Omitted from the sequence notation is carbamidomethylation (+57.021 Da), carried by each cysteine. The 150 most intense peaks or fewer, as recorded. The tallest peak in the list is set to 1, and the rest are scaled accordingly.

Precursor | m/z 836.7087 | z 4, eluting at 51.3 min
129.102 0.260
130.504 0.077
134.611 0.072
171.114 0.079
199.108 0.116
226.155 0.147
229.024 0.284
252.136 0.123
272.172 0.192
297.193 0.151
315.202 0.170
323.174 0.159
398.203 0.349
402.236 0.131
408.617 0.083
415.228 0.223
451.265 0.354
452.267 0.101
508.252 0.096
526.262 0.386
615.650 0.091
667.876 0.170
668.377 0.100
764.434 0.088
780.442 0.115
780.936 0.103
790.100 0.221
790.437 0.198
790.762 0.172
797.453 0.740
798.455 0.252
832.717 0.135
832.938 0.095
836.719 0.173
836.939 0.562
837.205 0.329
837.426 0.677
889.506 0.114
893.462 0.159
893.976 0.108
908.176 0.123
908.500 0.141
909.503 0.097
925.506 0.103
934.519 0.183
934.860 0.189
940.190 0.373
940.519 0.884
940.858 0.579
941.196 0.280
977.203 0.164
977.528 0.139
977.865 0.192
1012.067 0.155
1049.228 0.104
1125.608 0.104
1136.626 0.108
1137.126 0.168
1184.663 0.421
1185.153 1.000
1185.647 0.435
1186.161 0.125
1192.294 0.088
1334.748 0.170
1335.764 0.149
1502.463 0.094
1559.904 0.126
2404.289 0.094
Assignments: 315.202 = y3, 402.236 = y4, 797.453 = y8, 925.506 = y9, 1334.748 = y13, 667.876 = y13²⁺, 1559.904 = y15, 780.442 = y15²⁺, 1184.663 = y23²⁺, 790.100 = y23³⁺, 940.190 = y28³⁺, 1049.228 = y31³⁺, 199.108 = b2, 398.203 = b4, 526.262 = b5, 764.434 = b23³⁺, 129.102 = y1-H2O, 297.193 = y3-H2O, 252.136 = b3-H2O, 508.252 = b5-H2O, 1137.126 = b23-H2O²⁺, 171.114 = a2, 226.155 = internal KP, 323.174 = internal PGPA, 451.265 = internal PGPAK, 452.267 = internal PGPAK 13C, 668.377 = y13²⁺ 13C, 780.936 = y15²⁺ 13C, 790.437 = y23³⁺ 13C, 798.455 = y8 13C, 940.519 = y28³⁺ 13C, 940.858 = y28³⁺ 13C2, 941.196 = y28³⁺ 13C3
Leading candidate: TPAQQPGPAKPPTQQVGTPKPLAQQPGLQSPAK [good]
Modifications: none
Molecular formula: C148H243N43O45
Precursor mass error: +0.3 ppm
Cleavages seen: 11 of 32
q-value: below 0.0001
Species: Homo sapiens
Stretches of unproven order: T1-P2, A3-Q4, P6-K10, P11-T18, P19-K20, P21-A23, P26-Q29, P31-K33

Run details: organism=Homo sapiens. Conditions of this sample: material: frontal cortex; clinical group: Alzheimer's disease. Digest: trypsin. Run on Orbitrap Eclipse, fragmented with HCD.